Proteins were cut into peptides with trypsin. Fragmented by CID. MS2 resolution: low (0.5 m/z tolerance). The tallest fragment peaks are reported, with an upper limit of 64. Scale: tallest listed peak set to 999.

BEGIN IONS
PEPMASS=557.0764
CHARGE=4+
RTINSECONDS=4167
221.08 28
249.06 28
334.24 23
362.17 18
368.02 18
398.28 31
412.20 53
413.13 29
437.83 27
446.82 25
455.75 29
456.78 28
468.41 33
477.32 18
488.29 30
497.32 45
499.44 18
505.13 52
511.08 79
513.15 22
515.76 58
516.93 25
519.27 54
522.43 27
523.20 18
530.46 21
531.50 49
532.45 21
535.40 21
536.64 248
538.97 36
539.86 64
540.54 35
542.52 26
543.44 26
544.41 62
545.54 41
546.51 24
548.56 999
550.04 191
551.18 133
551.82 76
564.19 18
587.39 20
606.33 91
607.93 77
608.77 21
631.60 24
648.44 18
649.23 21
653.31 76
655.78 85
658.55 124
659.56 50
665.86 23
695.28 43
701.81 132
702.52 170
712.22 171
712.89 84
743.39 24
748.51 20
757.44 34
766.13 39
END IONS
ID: IHLISMQSTIPYALRIQLK
Estimated probability: 0.90
Other contenders: nothing close
Mods: none
Elemental formula: C102H173N27O26S
Precursor mass error: -0.0 ppm
Cleavages seen: 3 of 18
Precursor neutral mass: 2224.276 Da
Order taken from the database: I1-I4, S5-Q7, T9-K19
Peak identities: 477.32 b4, 658.55 y11²⁺, 701.81 y12²⁺